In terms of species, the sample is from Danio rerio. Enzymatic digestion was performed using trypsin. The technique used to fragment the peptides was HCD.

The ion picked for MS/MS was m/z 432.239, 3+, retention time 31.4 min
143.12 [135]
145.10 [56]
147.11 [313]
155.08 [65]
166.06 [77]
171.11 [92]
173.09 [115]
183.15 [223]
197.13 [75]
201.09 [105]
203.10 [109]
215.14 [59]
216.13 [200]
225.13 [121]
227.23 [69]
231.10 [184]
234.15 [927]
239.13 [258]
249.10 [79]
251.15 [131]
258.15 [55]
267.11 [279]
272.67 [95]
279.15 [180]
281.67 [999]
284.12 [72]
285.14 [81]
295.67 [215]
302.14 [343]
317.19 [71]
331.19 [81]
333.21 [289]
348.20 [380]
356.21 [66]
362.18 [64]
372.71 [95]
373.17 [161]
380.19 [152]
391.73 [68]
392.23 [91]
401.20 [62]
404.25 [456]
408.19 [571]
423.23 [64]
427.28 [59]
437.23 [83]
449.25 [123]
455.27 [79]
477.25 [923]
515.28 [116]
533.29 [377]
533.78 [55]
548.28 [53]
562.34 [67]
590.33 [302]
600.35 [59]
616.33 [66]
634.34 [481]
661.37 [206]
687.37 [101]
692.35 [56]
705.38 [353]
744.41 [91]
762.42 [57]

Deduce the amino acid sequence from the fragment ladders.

Neutral precursor mass: 1293.695 Da, from m/z 432.239 at charge 3+.

y-ion series, C-terminus onward, starting at 19.018 (water plus a proton):
y1 147.11: +128.09 = K
y2 234.15: +87.04 = S
y3 333.21: +99.06 = V
y4 404.25: +71.04 = A
y5 533.29: +129.04 = E
y6 634.34: +101.05 = T
y7 705.38: +71.04 = A
From the end of the y ladder to the whole peptide (MH+): 589.32 = a stretch of undetermined residues

The b series is read from the N-terminus and starts from a proton (1.007):
b? 348.20: +347.19 = a stretch of undetermined residues
b? 477.25: +129.05 = E
b? 590.33: +113.08 = L/I
b? 661.37: +71.04 = A
b? 762.42: +101.05 = T

That gives {347.19}ELATEAVSK; these steps do not settle the rest. Leu and Ile weigh the same, so both are written L.

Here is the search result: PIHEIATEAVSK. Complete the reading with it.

347.19: PIH, 347.196 by calculation
The peptide's calculated mass is 1293.693 Da.

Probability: 0.99
Annotation:
143.12: internal AV-CO
145.10: internal AT-CO
147.11: y1
155.08: internal AT-H2O
171.11: internal AV
173.09: internal AT
183.15: a2
201.09: internal EA
203.10: internal TE-CO
216.13: y2-H2O
231.10: internal TE
234.15: y2
239.13: b4²⁺
249.10: internal HE-H2O
251.15: internal IH
258.15: y5-H2O²⁺
267.11: internal HE
284.12: internal ATE-H2O
295.67: b5²⁺
302.14: internal ATE
331.19: b6²⁺
333.21: y3
348.20: b3
362.18: internal IHE-H2O
372.71: b7-H2O²⁺
373.17: internal ATEA
380.19: internal IHE
401.20: internal TEAV
404.25: y4
437.23: b8-H2O²⁺
449.25: a4
477.25: b4
515.28: y5-H2O
533.29: y5
533.78: y10-H2O²⁺
562.34: a5
590.33: b5
616.33: y6-H2O
634.34: y6
661.37: b6
687.37: y7-H2O
705.38: y7
744.41: b7-H2O
762.42: b7